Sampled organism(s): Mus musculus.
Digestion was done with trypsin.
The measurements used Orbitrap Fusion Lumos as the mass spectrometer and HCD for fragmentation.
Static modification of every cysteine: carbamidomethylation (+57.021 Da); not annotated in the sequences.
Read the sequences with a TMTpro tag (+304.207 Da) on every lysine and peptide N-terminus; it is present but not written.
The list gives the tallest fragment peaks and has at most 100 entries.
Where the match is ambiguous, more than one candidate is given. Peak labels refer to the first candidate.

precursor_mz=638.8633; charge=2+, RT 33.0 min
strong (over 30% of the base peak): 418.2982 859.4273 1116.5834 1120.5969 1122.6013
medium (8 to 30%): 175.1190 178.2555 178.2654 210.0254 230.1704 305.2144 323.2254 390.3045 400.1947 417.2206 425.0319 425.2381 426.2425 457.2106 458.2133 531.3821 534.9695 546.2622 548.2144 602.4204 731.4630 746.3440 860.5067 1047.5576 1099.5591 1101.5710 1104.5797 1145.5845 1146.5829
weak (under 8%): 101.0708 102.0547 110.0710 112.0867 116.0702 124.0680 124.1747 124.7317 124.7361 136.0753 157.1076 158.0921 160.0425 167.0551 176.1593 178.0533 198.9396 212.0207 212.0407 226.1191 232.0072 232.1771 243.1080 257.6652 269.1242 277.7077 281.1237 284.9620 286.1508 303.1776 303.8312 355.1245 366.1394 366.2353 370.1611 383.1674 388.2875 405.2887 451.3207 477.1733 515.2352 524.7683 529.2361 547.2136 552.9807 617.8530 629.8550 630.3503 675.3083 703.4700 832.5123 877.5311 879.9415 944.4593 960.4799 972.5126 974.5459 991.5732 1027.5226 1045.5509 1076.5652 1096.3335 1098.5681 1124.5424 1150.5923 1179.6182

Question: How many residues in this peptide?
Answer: Length: 8 residues.

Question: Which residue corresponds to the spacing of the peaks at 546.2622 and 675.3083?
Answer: Observed 129.0461, residue mass 129.0426, matched to glutamate (E).

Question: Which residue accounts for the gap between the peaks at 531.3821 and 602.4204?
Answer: The interval measures 71.0383 and matches alanine (A), residue mass 71.0371.

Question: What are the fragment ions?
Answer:
  175.12 y1
  303.18 y2
  417.22 y3
  546.26 y4
  675.31 y5
  746.34 y6
  859.43 y7
  418.30 b1
  531.38 b2
  602.42 b3
  731.46 b4
  860.51 b5
  974.55 b6
  157.11 y1-H2O
  158.09 y1-NH3
  286.15 y2-NH3
  400.19 y3-NH3
  529.24 y4-NH3
  390.30 a1
  703.47 a4
  832.51 a5
  629.86 precursor-H2O^2
  630.35 precursor-NH3^2
  101.07 immonium Q
  102.05 immonium E
  112.09 immonium R-NH3
  305.21 whole tag

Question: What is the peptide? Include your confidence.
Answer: LLAEENQR
Probability correct: 99%

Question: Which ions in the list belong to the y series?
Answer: y1, y2, y3, y4, y5, y6 and y7.

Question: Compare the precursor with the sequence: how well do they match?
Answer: Calculation gives m/z 638.8627, hence an error of +1.0 ppm.

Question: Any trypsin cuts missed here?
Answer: There are none.